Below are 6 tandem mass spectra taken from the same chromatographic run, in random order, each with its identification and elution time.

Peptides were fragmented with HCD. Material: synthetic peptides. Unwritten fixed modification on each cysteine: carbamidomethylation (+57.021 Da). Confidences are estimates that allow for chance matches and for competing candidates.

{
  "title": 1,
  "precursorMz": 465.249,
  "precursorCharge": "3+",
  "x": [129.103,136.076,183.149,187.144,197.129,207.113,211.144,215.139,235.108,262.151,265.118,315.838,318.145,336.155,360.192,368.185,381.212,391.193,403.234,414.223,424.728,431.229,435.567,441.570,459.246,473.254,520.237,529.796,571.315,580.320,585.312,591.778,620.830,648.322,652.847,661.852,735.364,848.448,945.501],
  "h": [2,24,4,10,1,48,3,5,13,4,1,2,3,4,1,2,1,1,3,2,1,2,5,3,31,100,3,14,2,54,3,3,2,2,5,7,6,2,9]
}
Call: AYTLPISKEESR - secure
Marked peaks:
136.076: imm(Y)
183.149: LP-CO internal
187.144: TL-CO internal
197.129: TL-H2O internal
207.113: a2
211.144: LP internal
215.139: TL internal
235.108: b2
262.151: y2
265.118: YT internal
318.145: b3-H2O
336.155: b3
368.185: y6++
391.193: y3
424.728: y7++
431.229: b4-H2O
441.570: y11+++
459.246: precursor-H2O+++
473.254: y8++
520.237: y4
529.796: y9++
571.315: y10-H2O++
580.320: y10++
652.847: y11-H2O++
661.852: y11++
735.364: y6
848.448: y7
945.501: y8
tR = 27.1 min

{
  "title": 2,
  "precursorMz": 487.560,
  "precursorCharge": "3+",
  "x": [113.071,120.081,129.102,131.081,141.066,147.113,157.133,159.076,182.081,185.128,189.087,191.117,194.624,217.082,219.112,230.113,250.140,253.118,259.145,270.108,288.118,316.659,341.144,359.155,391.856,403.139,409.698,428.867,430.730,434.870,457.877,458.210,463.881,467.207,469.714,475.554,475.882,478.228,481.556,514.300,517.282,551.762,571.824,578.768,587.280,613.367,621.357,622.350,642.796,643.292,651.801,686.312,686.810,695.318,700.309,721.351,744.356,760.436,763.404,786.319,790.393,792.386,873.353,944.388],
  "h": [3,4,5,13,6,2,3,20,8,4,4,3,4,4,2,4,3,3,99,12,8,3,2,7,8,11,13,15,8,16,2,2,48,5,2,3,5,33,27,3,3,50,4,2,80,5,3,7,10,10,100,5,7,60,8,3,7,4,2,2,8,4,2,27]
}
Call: ASEAFHWDERGR - secure
Marked peaks:
120.081: imm(F)
131.081: a2
141.066: b2-H2O
159.076: b2
189.087: SE-CO internal
191.117: AF-CO internal
194.624: y3++
217.082: SE internal
219.112: AF internal
250.140: y4-H2O++
259.145: y4++
270.108: b3-H2O
288.118: b3
316.659: y5++
341.144: b4-H2O
359.155: b4
391.856: y9+++
409.698: y6++
434.870: y10+++
463.881: y11+++
469.714: y7-NH3++
478.228: y7++
481.556: precursor-H2O+++
517.282: y4
551.762: y8++
578.768: y9-NH3++
587.280: y9++
642.796: y10-H2O++
643.292: y10-H2O++ isotope
651.801: y10++
686.312: y11-H2O++
686.810: y11-NH3++
695.318: y11++
944.388: b8
tR = 23.5 min

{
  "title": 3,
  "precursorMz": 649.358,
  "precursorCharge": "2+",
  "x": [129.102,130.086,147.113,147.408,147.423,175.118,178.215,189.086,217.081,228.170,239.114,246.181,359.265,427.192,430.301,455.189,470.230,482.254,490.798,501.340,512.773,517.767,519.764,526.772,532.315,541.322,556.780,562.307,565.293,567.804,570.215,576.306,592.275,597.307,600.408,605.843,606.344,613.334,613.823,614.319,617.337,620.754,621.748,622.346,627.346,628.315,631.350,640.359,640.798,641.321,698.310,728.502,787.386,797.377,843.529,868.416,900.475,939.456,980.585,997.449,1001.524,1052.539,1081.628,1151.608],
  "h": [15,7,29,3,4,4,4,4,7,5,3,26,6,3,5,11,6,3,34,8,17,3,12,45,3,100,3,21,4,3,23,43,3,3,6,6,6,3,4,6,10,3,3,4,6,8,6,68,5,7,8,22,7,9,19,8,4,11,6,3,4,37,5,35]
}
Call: SETHDKVAALVK - secure
Marked peaks:
129.102: y1-H2O
130.086: y1-NH3
147.113: y1
189.086: a2
217.081: b2
228.170: y2-H2O
239.114: TH internal
246.181: y2
359.265: y3
427.192: a4
430.301: y4
455.189: b4
470.230: b9++
490.798: y9++
501.340: y5
517.767: b10-H2O++
526.772: b10++
532.315: y10-H2O++
541.322: y10++
570.215: b5
576.306: b11++
600.408: y6
605.843: y11++
606.344: y11++ isotope
640.359: precursor-H2O++
698.310: b6
728.502: y7
797.377: b7
843.529: y8
868.416: b8
939.456: b9
980.585: y9
1052.539: b10
1081.628: y10
1151.608: b11
tR = 19.0 min

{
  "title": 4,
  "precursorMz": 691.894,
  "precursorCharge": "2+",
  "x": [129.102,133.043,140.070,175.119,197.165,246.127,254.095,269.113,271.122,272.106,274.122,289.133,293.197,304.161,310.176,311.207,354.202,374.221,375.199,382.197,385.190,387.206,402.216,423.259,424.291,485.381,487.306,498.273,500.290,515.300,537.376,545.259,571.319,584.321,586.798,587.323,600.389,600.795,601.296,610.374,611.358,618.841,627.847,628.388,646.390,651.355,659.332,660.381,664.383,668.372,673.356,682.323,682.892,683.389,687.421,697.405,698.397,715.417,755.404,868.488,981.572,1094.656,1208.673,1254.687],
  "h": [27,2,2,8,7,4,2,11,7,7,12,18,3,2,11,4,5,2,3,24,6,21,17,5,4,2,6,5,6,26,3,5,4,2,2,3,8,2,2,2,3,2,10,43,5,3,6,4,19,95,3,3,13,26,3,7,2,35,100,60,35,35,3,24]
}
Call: KCLLLSPPVAER - secure
Marked peaks:
133.043: imm(C(cam))
175.119: y1
246.127: CL-CO internal
271.122: b2-H2O
272.106: b2-NH3
274.122: CL internal
289.133: b2
304.161: y2
374.221: a3
375.199: y3
385.190: b3-NH3
387.206: CLL internal
402.216: b3
487.306: a4
498.273: b4-NH3
500.290: CLLL internal
515.300: b4
571.319: y5
600.389: a5
610.374: b5-H2O
611.358: b5-NH3
618.841: y11-H2O++
627.847: y11++
628.388: b5
668.372: y6
682.892: precursor-H2O++
687.421: a6
697.405: b6-H2O
715.417: b6
755.404: y7
868.488: y8
981.572: y9
1094.656: y10
1208.673: b11
1254.687: y11
tR = 33.5 min

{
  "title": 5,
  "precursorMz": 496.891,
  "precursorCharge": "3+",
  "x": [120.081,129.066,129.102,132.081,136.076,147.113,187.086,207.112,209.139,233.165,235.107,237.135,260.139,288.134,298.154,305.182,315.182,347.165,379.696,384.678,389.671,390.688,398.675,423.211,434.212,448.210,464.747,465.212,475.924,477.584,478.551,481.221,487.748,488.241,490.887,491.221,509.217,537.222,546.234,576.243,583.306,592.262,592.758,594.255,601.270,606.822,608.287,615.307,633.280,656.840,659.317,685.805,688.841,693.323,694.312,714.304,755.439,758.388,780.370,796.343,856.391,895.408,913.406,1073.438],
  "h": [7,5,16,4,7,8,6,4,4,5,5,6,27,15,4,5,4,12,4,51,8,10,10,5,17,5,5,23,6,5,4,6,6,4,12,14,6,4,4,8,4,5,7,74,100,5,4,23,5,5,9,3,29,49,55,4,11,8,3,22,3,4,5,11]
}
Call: TWKCGYVECSAK - secure
Marked peaks:
129.102: y1-H2O
136.076: imm(Y)
147.113: y1
260.139: a2
288.134: b2
305.182: y3
315.182: WK internal
347.165: y6++
389.671: b6-H2O++
398.675: b6++
448.210: b7++
465.212: y4
490.887: precursor-H2O+++
491.221: precursor-NH3+++
509.217: KCGY internal
537.222: y9++
576.243: y5-H2O
592.262: y10-H2O++
592.758: y10-H2O++ isotope
594.255: y5
601.270: y10++
633.280: b5
693.323: y6
694.312: y11++
796.343: b6
856.391: y7
895.408: b7
913.406: y8
1073.438: y9
tR = 21.0 min

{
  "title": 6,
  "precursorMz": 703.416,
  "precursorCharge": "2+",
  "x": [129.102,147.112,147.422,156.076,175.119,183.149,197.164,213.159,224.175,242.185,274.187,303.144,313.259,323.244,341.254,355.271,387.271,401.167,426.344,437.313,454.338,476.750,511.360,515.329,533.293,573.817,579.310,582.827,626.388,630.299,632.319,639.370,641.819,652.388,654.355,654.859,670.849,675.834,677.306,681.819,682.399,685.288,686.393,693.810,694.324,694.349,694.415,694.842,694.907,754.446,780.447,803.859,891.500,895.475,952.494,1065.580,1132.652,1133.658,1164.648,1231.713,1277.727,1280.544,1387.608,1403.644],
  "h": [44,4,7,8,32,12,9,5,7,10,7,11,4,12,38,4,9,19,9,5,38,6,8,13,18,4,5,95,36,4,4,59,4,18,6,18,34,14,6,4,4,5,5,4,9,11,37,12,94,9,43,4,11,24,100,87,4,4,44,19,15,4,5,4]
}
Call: KLVLGDQHQLVR - secure
Marked peaks:
175.119: y1
213.159: LV internal
224.175: b2-H2O
242.185: b2
274.187: y2
313.259: a3
323.244: b3-H2O
341.254: b3
387.271: y3
426.344: a4
437.313: b4-NH3
454.338: b4
476.750: y8++
511.360: b5
515.329: y4
533.293: y9++
573.817: y10-H2O++
582.827: y10++
626.388: b6
639.370: y11++
652.388: y5
694.415: precursor-H2O++
694.907: precursor-NH3++
754.446: b7
780.447: y6
891.500: b8
895.475: y7
952.494: y8
1065.580: y9
1132.652: b10
1133.658: b10 isotope
1164.648: y10
1231.713: b11
1277.727: y11
tR = 25.0 min